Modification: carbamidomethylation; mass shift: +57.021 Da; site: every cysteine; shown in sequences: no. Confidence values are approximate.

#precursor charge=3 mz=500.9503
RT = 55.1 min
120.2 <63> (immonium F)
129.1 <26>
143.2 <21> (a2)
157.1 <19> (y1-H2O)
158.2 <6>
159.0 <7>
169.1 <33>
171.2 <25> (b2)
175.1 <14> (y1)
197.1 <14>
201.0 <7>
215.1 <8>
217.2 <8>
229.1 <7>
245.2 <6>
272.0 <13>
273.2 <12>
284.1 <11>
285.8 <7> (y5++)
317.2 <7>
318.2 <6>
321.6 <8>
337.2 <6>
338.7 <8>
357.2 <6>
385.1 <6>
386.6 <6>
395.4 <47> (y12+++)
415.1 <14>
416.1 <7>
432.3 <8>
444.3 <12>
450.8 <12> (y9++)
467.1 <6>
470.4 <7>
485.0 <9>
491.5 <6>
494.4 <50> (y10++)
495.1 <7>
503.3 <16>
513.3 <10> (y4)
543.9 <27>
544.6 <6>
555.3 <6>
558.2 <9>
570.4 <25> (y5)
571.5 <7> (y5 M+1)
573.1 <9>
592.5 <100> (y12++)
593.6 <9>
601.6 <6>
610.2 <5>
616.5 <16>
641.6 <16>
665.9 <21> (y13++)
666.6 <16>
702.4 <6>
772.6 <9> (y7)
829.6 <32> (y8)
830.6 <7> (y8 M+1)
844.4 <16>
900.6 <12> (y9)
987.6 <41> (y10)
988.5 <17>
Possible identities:
1) VAFPVSAGMAGPLKR	secure
PTMs: none; Elemental formula: C68H113N19O17S; Bonds covered: 9 of 14; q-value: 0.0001; Residues whose order the peaks leave open: V1-A2, P4-V5, M9-A10, P12-K14

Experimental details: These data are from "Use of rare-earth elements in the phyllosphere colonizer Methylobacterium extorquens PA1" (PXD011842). The specimen is from Methylorubrum extorquens PA1. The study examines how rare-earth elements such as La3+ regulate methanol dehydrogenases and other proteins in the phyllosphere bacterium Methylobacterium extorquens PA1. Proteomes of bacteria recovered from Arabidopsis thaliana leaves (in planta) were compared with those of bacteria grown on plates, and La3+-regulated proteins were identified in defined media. Sample details: strain: PA1; material: bacterial cells. Enzyme used for proteolysis: trypsin. Fragment spectra were generated by HCD and measured on Orbitrap Fusion. The fragment scans are low resolution (about ±0.5 m/z).